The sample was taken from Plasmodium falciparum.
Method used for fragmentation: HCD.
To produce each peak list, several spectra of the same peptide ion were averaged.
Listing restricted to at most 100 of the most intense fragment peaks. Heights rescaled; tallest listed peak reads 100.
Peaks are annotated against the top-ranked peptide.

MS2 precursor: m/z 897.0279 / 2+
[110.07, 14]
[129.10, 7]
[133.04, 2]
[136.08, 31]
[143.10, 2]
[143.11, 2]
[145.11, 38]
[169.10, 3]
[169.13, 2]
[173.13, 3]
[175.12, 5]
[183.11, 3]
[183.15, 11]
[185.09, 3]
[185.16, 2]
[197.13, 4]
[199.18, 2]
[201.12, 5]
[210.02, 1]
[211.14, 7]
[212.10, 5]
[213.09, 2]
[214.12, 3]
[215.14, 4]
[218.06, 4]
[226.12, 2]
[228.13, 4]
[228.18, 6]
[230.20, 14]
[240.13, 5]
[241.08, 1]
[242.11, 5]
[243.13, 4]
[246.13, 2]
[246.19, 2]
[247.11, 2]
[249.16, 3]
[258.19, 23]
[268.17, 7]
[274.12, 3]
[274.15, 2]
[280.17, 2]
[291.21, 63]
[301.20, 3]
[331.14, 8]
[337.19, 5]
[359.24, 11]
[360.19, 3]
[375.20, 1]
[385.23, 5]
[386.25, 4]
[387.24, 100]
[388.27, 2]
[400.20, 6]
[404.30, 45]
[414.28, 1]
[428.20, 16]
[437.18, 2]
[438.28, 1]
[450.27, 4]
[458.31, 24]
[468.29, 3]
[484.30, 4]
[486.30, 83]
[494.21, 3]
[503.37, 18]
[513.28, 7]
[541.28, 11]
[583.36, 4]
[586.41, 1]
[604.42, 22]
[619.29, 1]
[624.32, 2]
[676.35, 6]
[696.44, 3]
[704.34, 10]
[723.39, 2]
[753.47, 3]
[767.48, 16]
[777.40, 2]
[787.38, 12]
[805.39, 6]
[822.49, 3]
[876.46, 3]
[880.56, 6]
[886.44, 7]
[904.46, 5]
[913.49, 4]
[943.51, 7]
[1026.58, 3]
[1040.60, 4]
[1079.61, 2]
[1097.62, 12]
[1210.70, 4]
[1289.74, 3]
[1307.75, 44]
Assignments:
* 291.21 = y1 +K[iTRAQ4plex]
* 404.30 = y2 +L
* 503.37 = y3 +V
* 604.42 = y4 +T
* 767.48 = y5 +Y
* 880.56 = y6 +L
* 1040.60 = y7 +C[Carbamidomethyl]
* 1097.62 = y8 +G
* 1210.70 = y9 +L
* 1307.75 = y10 +P
* 258.19 = b1 +[iTRAQ4plex]-I
* 387.24 = b2 +E
* 486.30 = b3 +V
* 583.36 = b4 +P
* 696.44 = b5 +L
* 753.47 = b6 +G
* 913.49 = b7 +C[Carbamidomethyl]
* 1026.58 = b8 +L
* 586.41 = y4-H2O
* 1079.61 = y8-H2O
* 1289.74 = y10-H2O
* 468.29 = b3-H2O
* 230.20 = a1
* 359.24 = a2
* 458.31 = a3
* 169.13 = VP-CO internal
* 173.13 = TV-CO internal
* 183.11 = TV-H2O internal
* 183.15 = PL-CO internal
* 197.13 = VP internal
* 201.12 = TV internal
* 211.14 = PL internal
* 218.06 = GC[Carbamidomethyl] internal
* 246.13 = C[Carbamidomethyl]L-CO internal
* 268.17 = PLG internal
* 274.12 = C[Carbamidomethyl]L internal
* 331.14 = LGC[Carbamidomethyl] internal
* 428.20 = PLGC[Carbamidomethyl] internal
* 437.18 = C[Carbamidomethyl]LY internal
* 494.21 = GC[Carbamidomethyl]LY internal
* 541.28 = PLGC[Carbamidomethyl]L internal
* 704.34 = PLGC[Carbamidomethyl]LY internal
* 133.04 = imm(C(cam))
* 136.08 = imm(Y)
* 145.11 = intact tag
Best candidate: [iTRAQ4plex]-IEVPLGC[Carbamidomethyl]LYTVLK[iTRAQ4plex], 0.99
Elemental formula: C78[13C]6H141N17[15N]2O21S
Monoisotopic mass: 1792.0412 Da